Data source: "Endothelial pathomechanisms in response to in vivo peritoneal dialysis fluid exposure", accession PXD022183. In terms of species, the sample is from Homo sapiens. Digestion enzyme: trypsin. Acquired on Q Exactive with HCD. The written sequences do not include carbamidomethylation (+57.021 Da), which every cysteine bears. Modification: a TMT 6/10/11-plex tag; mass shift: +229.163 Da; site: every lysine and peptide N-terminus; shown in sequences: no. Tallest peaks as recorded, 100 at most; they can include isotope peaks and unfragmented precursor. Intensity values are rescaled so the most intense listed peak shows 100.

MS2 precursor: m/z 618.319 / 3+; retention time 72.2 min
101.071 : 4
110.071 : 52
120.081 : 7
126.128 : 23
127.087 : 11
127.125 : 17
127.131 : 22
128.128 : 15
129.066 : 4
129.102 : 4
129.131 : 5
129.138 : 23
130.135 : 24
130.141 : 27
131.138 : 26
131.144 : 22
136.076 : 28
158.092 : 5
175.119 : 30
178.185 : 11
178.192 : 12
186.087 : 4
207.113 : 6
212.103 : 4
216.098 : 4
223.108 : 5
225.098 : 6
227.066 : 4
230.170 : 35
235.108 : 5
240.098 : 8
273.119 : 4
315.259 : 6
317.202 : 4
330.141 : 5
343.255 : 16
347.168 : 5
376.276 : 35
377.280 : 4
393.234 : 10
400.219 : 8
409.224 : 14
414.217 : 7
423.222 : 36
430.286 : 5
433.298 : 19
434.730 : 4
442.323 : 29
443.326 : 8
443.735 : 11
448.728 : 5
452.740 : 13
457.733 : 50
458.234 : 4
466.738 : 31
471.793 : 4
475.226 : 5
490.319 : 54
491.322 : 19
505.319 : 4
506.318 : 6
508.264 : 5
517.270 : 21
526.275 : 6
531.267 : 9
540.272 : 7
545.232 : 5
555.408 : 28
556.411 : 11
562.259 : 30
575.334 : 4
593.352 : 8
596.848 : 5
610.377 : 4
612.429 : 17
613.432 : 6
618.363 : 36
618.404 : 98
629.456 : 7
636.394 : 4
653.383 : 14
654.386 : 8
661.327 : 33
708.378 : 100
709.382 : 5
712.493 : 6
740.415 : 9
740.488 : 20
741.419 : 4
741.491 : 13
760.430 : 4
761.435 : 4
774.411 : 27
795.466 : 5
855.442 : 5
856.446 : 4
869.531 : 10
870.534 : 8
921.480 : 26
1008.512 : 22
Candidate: YLSDHSFLVSQGDR
Certainty: very high
PTMs: only the fixed ones
Elemental formula: C79[13C]4H126N21[15N]O26
Calculated mass: 1851.9318 Da
Share of listed intensity explained: 55%
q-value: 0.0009
Organism: Homo sapiens
Neutral mass: 1851.935 Da
Fragment assignments:
| m/z | ion |
|---|---|
| 101.071 | Q immonium |
| 110.071 | H immonium |
| 120.081 | F immonium |
| 126.128 | reporter ion |
| 127.125 | reporter ion |
| 127.131 | reporter ion |
| 128.128 | reporter ion |
| 129.131 | reporter ion |
| 129.138 | reporter ion |
| 130.135 | reporter ion |
| 130.141 | reporter ion |
| 131.138 | reporter ion |
| 131.144 | reporter ion |
| 136.076 | Y immonium |
| 158.092 | y1-NH3 |
| 175.119 | y1 |
| 186.087 | int. QG |
| 207.113 | int. SF-CO |
| 216.098 | int. SQ |
| 225.098 | int. HS |
| 230.170 | tag ion |
| 235.108 | int. SF |
| 273.119 | y2-NH3 |
| 330.141 | y3-NH3 |
| 347.168 | y3 |
| 393.234 | b1 |
| 414.217 | b5-H2O++ |
| 423.222 | b5++ |
| 457.733 | b6-H2O++ |
| 458.234 | b6-H2O++ isotope |
| 466.738 | b6++ |
| 475.226 | y4 |
| 506.318 | b2 |
| 531.267 | b7-H2O++ |
| 540.272 | b7++ |
| 545.232 | y5-NH3 |
| 562.259 | y5 |
| 593.352 | b3 |
| 661.327 | y6 |
| 708.378 | b4 |
| 709.382 | b4 isotope |
| 774.411 | y7 |
| 921.480 | y8 |
| 1008.512 | y9 |